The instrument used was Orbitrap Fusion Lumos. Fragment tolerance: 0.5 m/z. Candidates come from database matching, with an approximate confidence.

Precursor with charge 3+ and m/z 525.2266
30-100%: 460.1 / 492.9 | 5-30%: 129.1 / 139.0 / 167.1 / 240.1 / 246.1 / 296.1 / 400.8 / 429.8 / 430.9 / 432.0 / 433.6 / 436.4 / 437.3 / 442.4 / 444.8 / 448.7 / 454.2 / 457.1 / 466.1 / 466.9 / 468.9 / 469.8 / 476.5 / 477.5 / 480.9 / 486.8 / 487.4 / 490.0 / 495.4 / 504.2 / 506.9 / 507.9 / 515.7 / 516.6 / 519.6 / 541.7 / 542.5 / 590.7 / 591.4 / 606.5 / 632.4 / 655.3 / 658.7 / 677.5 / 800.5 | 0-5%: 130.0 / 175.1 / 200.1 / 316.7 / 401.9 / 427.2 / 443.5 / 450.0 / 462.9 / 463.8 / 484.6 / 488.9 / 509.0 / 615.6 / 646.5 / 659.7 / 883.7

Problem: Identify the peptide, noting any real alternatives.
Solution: {"S[+79.9663]PEAKT[+79.9663]PAKEEAR": "99%"}

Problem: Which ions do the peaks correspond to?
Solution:
b2-H3PO4+	167.1
y1+	175.1
y2+	246.1
b3-H3PO4+	296.1
y7++ or b10+++	400.8
b7++	436.4
y8-H3PO4++	442.4
y12+++	469.8
b9-H3PO4++	486.8
prec-H3PO4+++	492.9
b5-H3PO4+	495.4
y4+	504.2
y10++	590.7
y11-H3PO4++	606.5
y5+	632.4
y11++	655.3
y7+	800.5

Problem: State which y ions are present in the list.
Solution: y1, y2, y4, y5, y7, y10, y11 and y12.